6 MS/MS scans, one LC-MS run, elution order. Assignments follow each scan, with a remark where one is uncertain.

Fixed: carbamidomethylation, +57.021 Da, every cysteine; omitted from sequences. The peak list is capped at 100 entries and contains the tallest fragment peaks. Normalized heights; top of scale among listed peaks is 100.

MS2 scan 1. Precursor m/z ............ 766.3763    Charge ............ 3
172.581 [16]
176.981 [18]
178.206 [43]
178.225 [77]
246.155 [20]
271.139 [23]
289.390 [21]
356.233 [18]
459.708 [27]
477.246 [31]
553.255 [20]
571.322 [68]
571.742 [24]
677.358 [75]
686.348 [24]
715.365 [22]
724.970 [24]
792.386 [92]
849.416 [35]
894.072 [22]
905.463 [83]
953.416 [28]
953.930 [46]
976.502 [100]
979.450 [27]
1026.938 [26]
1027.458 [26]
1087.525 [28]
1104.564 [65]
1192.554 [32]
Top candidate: LK[GG]NSENQTYQALDSLNTSR at M+1 (0.90)
Modifications: a diglycine remnant of ubiquitin on K2
Formula: C94H154N30O37
Peak assignments: 976.502 is y(9)+, 792.386 is y(7)+, 905.463 is y(8)+, 677.358 is y(6)+, 1104.564 is y(10)+, 1192.554 is b(9)+, 477.246 is y(4)+, 1087.525 is y(10)-NH3+, 686.348 is b(5)+, 356.233 is b(2)+

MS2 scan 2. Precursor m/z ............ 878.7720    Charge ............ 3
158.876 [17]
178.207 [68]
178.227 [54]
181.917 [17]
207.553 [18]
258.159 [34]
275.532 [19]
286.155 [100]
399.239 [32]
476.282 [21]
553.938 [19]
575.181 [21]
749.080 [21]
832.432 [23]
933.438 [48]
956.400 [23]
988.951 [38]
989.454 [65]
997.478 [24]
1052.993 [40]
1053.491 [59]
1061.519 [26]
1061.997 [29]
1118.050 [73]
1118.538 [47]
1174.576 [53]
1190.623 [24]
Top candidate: VWLLQQYSGMTHEDIVQESK[GG]K at M+1 (0.70); alternatively VWLLQQYSGMTHEDIVQESKK[GG] at M+1 (0.20)
Same sequence; the site is what is uncertain.
Peak assignments for the first candidate: 286.155 is b(2)+, 989.454 is y(16)-NH3++ M+1, 1053.491 is y(17)-NH3++ M+1, 1174.576 is y(19)++, 933.438 is y(15)++, 1052.993 is y(17)-NH3++, 988.951 is y(16)-NH3++, 258.159 is a(2)+, 399.239 is b(3)+, 476.282 is y(3)+

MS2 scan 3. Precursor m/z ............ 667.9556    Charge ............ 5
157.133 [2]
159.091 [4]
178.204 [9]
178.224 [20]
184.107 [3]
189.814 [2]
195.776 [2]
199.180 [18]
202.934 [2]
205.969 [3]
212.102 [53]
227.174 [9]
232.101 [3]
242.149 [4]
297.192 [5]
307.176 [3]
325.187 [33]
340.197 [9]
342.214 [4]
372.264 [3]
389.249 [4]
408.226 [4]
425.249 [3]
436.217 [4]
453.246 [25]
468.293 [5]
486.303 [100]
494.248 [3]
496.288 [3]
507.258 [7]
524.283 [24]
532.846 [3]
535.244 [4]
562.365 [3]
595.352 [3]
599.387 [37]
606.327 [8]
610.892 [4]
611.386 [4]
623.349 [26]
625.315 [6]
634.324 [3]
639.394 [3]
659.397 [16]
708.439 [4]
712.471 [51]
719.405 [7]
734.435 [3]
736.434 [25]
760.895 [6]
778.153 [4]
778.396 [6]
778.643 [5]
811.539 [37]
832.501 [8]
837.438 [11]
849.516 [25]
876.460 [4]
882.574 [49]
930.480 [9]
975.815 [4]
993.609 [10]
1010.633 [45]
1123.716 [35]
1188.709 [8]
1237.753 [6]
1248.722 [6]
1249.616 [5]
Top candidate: LLALYNQGHIKPHIDSVWPFEKVADAMK[GG] at M+1 (0.30); alternatively LLALYNQGHIKPHIDSVWPFEK[GG]VADAMK at M+1 (0.20)
Same sequence; the site is what is uncertain.
Peak assignments for the first candidate: 199.180 is a(2)+, 227.174 is b(2)+, 625.315 is y(10)++, 1249.616 is y(10)+, 159.091 is imm(W), 876.460 is y(7)+, 494.248 is y(8)-H2O++

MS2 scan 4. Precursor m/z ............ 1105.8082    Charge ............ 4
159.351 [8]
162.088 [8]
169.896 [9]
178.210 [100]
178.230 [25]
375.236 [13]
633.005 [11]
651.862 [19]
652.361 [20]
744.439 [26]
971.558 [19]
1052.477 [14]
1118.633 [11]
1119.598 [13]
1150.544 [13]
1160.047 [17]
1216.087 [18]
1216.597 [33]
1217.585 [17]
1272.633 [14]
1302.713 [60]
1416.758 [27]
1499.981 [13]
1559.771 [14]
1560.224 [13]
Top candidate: FNK[GG]SQQDTFLPHVECGTITLIGATTENPSFQVNAALLSR at M+1 (0.90)
Modifications: a diglycine remnant of ubiquitin on K3
Formula: C193H304N54O63S
Peak assignments: 1302.713 is y(12)+, 1216.597 is b(20)++ M+1, 1416.758 is y(13)+, 744.439 is y(7)+, 652.361 is y(12)++ M+1, 651.862 is y(12)++, 971.558 is y(9)+, 1216.087 is b(20)++, 1272.633 is b(21)++, 1052.477 is b(17)++, 1119.598 is y(31)+++, 375.236 is y(3)+, 1150.544 is b(19)-H2O++, 1118.633 is y(10)+

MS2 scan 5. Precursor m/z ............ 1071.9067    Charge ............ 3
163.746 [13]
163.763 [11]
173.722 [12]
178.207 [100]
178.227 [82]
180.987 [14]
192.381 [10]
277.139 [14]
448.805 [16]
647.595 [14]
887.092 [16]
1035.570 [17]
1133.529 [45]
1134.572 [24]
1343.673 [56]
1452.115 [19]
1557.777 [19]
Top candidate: GIDGLAVAYGVAVNK[GG]LTLPIPSTCPEPFAK at M+1 (0.60)
Peak assignments: 1343.673 is y(12)+, 1133.529 is y(10)+, 1557.777 is y(14)+

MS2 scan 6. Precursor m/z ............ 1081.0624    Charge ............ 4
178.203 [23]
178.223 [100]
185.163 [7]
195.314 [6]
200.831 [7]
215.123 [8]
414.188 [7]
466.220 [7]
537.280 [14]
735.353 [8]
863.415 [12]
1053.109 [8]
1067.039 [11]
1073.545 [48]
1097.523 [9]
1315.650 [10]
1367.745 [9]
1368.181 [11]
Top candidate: LVTSLPSWALLTNHFK[GG]STGSFPFPYVLEPLGASPSETSK at M+1 (0.60)
Peak assignments: 1073.545 is y(11)+, 537.280 is y(11)++, 863.415 is y(9)+, 1315.650 is y(13)+, 735.353 is y(7)+, 185.163 is a(2)+

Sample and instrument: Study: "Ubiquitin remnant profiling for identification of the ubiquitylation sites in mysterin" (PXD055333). Species sampled: Homo sapiens. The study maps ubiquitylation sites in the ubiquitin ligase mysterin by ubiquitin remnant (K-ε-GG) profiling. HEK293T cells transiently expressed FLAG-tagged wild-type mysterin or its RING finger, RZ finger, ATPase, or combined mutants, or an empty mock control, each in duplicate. Recorded for this sample: strain: HEK293T; material: cells; genotype: mysterin RING finger mutant (H4014N) overexpression; extract: K-ε-GG ubiquitin remnant peptide enrichment. Cleaved with trypsin. Instrument: Orbitrap Fusion Lumos (fragmentation by HCD).